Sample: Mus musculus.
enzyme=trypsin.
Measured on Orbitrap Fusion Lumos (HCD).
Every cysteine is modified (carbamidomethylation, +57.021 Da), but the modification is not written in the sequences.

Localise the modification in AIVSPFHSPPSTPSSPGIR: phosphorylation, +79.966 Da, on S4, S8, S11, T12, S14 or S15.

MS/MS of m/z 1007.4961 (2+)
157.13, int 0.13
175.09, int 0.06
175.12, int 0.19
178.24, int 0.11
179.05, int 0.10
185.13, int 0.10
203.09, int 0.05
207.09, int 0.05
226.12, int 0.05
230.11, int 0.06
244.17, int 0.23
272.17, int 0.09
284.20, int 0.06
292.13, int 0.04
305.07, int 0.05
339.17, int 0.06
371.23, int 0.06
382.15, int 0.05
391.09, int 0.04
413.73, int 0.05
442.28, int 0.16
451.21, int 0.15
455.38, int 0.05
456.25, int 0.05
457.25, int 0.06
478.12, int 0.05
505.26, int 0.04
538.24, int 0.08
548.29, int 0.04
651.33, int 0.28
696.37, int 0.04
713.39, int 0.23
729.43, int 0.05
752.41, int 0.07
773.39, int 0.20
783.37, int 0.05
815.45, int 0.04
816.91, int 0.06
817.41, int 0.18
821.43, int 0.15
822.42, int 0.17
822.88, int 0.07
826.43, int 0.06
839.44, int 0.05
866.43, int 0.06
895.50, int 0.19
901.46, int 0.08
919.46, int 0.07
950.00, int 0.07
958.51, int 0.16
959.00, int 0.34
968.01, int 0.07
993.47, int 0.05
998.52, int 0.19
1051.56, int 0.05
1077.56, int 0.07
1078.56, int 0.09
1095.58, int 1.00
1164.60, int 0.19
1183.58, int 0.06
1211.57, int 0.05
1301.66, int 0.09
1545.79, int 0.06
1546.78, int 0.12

So it is S8: AIVSPFHS[Phospho]PPSTPSSPGIR. Ion(s) y9 at 901.46, y10 at 998.52 and y11 at 1095.58: match for S8, no match for S11. On the basis of b4 at 371.23 and b7 at 752.41, the site that fits is S8, not S4. ion(s): y9 at 901.46, y10 at 998.52 and y11 at 1095.58 | fits: S8 | does not fit: T12.

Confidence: confident, 99%
Fragment annotation:
mz,ion
1095.58,y11
959.00,parent-H3PO4^2+ M+1
651.33,y13-H3PO4^2+
713.39,y7
773.39,y15-H3PO4^2+
1164.60,y12-H3PO4
998.52,y10
175.12,y1
958.51,parent-H3PO4^2+
442.28,y4
821.43,b8-H3PO4
157.13,a2
185.13,b2
1078.56,y11-NH3
1301.66,y13-H3PO4
901.46,y9
1077.56,y11-H2O
752.41,b7
371.23,b4
284.20,b3
816.91,y16-H3PO4^2+
1545.79,y15-H3PO4
866.43,y17-H3PO4^2+
305.07,internal HS[Phospho]
696.37,y7-NH3
548.29,y11^2+